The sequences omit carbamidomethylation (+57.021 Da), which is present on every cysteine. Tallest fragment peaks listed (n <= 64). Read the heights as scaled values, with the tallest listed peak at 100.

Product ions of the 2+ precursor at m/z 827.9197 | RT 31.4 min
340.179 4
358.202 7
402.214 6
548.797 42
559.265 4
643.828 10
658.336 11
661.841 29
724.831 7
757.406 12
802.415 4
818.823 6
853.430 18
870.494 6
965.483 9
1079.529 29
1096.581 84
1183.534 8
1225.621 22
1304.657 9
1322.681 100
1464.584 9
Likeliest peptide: AGGFPEPEIVHYNPK (prob. 99%)
Modifications: none
Monoisotopic mass: 1653.8151 Da
Precursor error: +5.9 ppm
Bonds covered: 7 of 14
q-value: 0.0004
Measured neutral mass: 1653.825 Da
Fragment annotation: y3 +NPK (358.202), y5 +HY (658.336), y6 +V (757.406), y7 +I (870.494), y9 +PE (1096.581), y9^2 (548.797), y10 +E (1225.621), y11 +P (1322.681), y11^2 (661.841), b6 (559.265), y11-H2O (1304.657)

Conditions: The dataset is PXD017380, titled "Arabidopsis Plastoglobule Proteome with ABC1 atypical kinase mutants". This one is from Arabidopsis thaliana. Conditions of this sample: strain: Col-0; time: 2.5 weeks growth; medium: soil, 16 hour photoperiod. Protease used: trypsin. These spectra were measured on Q Exactive.